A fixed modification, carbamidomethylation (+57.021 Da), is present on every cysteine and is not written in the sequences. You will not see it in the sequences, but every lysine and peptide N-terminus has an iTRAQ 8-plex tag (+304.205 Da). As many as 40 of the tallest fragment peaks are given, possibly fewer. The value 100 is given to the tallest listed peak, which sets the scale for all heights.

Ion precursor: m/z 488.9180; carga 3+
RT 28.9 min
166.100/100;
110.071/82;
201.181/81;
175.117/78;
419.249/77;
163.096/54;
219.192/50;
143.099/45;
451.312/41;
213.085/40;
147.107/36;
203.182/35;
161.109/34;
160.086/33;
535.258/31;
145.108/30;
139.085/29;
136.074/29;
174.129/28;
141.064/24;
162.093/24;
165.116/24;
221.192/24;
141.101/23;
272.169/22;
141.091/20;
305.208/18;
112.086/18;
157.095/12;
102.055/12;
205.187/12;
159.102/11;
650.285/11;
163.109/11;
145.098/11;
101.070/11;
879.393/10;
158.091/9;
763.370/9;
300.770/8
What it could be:
- NAPDLDTCVR [very high]
Mods: only the fixed ones; Molecular formula: C53[13C]7H101N18[15N]O21S; Error: -1.6 ppm; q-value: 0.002
Ion assignments: 112.086 [imm. R-NH3], 158.091 [y1-NH3], 175.117 [y1], 305.208 [intact tag], 419.249 [b1], 535.258 [y4], 650.285 [y5], 763.370 [y6]

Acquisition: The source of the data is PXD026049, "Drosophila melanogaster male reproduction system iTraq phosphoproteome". organism=Drosophila melanogaster. Conditions of this sample: material: male reproductive system (testis, accessory gland, ejaculatory duct, ejaculatory bulb); extract: TiO2 phosphopeptide enrichment; mixed conditions: Wolbachia wMel-infected and uninfected males, 3 replicates each. Cleavage enzyme: trypsin. The instrument was Q Exactive HF, and the fragmentation method was HCD.